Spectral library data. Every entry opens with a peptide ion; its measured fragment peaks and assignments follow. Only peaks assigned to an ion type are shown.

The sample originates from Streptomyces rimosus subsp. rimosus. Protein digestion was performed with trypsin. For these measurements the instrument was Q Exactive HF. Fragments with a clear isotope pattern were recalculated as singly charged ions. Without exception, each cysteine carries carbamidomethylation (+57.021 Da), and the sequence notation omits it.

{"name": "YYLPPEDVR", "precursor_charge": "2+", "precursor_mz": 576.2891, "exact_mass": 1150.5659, "data": [[84.045, 5, "imm E-18"], [86.097, 39, "imm L/I"], [102.055, 3, "imm E"], [136.076, 58, "imm Y"], [158.092, 4, "y1-17"], [175.119, 22, "y1"], [274.188, 38, "y2"], [299.140, 65, "a2"], [327.135, 32, "b2"], [439.183, 8, "internal-PPED"], [615.312, 29, "y5"], [695.341, 4, "y6-17"], [712.364, 100, "y6"], [825.448, 18, "y7"], [988.515, 3, "y8"]]}
Assignment confidence: near certain, 99%

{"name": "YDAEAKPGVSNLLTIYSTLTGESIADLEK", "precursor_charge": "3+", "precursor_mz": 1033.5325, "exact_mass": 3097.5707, "data": [[215.139, 10, "internal-LT"], [251.102, 6, "a2"], [276.155, 11, "y2"], [279.098, 14, "b2"], [315.166, 6, "internal-SNL"], [350.135, 12, "b3"], [389.240, 13, "y3"], [479.177, 11, "b4"], [504.267, 22, "y4"], [550.214, 15, "b5"], [568.313, 10, "internal-PGVSNL"], [575.307, 29, "y5"], [678.307, 15, "b6"], [775.423, 28, "y7"], [904.464, 17, "y8"], [931.454, 14, "b9"], [961.486, 86, "y9"], [1018.490, 7, "b10"], [1044.524, 9, "y10-18"], [1062.534, 100, "y10"], [1132.528, 34, "b11"], [1175.619, 35, "y11"], [1217.616, 19, "a12"], [1245.614, 40, "b12"], [1276.667, 31, "y12"], [1358.698, 26, "b13"], [1363.697, 56, "y13"], [1441.734, 76, "b14-18"], [1459.745, 37, "b14"], [1508.755, 17, "y14-18"], [1526.762, 55, "y14"], [1555.813, 13, "b15-17"], [1572.831, 16, "b15"], [1639.841, 12, "y15"], [1740.896, 14, "y16"]]}
Assignment confidence: near certain, 99%